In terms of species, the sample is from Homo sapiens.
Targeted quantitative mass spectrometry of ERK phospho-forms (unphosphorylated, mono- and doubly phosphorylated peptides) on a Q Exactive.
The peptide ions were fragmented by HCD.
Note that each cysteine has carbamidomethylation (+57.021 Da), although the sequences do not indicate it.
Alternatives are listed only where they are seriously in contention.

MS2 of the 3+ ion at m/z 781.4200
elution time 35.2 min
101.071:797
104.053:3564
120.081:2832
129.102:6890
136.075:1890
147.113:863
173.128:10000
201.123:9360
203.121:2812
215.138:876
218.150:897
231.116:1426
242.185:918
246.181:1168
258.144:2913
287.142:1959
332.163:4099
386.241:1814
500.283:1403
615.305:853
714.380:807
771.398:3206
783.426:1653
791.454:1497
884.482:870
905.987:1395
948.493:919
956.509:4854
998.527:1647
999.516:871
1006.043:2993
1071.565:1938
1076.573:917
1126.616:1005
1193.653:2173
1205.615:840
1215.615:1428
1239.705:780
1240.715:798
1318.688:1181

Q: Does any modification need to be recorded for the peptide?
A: None to report.

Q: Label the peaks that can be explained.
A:
147.113,y1+
218.150,y2+
386.241,y4+
500.283,y5+
615.305,y6+
714.380,y7+
771.398,y8+
884.482,y9+
998.527,y10+
1126.616,y11+
1239.705,y12+
791.454,y16++
905.987,y18++
956.509,y19++
1006.043,y20++
1071.565,y21++
201.123,b2+
332.163,b3+
129.102,y1-H2O+
173.128,a2+
203.121,internal-MV-CO
215.138,internal-TI
231.116,internal-MV
242.185,internal-LK
104.053,Imm-M
1240.715,y12+ iso1

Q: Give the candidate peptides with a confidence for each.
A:
  SLMVTNDGATILKNIGVDNPAAK (confidence 99%)

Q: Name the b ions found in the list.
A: b2 and b3.

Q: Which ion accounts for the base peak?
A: Ion a2+ is the peak at m/z 173.128: the first 2 residues (SL), charge 1+, minus CO.

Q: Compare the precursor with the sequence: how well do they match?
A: With a calculated m/z of 781.4177, the error comes to +3.0 ppm.

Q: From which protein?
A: T-complex protein 1 subunit beta (CCT2, P78371), residues 60 to 82.